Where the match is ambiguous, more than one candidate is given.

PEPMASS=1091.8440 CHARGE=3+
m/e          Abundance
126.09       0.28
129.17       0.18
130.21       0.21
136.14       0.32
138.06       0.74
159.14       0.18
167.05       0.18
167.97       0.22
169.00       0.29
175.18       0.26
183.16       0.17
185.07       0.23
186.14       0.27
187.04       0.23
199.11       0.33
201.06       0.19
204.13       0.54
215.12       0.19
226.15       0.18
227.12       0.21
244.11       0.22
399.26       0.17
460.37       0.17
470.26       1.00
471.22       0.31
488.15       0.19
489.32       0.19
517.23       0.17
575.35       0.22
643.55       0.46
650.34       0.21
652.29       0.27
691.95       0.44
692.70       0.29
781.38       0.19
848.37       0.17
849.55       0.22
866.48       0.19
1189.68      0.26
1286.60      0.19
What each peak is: no assignments
Proposed peptide: unidentified
Observed mass: 3272.510 Da

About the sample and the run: The sample derives from Mus musculus. Instrument for these spectra: Orbitrap Fusion Lumos. MS2 resolution: low (0.5 m/z tolerance).